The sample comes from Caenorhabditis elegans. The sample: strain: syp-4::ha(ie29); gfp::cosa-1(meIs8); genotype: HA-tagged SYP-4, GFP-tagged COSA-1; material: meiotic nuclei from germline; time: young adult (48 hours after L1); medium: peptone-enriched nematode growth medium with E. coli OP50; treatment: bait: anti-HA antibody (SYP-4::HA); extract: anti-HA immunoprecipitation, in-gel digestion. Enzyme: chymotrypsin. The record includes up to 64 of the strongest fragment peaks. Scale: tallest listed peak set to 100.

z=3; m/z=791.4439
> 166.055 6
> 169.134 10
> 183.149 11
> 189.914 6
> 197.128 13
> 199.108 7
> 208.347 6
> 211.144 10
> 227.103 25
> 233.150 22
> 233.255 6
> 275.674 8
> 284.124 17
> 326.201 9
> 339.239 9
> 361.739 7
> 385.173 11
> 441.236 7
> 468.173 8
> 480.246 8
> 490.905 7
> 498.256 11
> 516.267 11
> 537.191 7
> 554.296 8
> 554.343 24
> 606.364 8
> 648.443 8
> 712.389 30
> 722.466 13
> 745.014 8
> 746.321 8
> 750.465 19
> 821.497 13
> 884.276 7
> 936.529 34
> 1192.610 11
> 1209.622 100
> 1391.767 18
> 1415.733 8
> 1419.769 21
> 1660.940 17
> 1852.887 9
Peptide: LVRGQPVADTGDPIKIPVGPETL
Probability: 90%
Modified residues: none; Calculated monoisotopic mass: 2371.3111 Da; Matched intensity: 79%; Source protein: ATP synthase subunit beta, mitochondrial (atp-2, P46561); Protein positions: 128-150; Precursor neutral mass: 2371.310 Da; Termini: one end was not made by the enzyme; Order not shown by the fragments: L1-Q5, T10-D12, P13-I14, K15-I16, P17-V18, G19-E21, T22-L23
Identified fragments:
233.150 y_2
516.267 y_5
712.389 y_7
554.343 b_5
326.201 b_6^2
750.465 b_7
821.497 b_8
936.529 b_9
1209.622 b_12
1419.769 b_14
1660.940 b_16
441.236 y_4-H2O
498.256 y_5-H2O
722.466 a_7
1391.767 a_14
169.134 internal PV-CO
183.149 internal PI-CO
197.128 internal PV
199.108 internal PE-CO
211.144 internal PI
227.103 internal PE
284.124 internal GPE
339.239 internal PIK
385.173 internal GPET
480.246 internal PVGPE
648.443 internal PIKIPV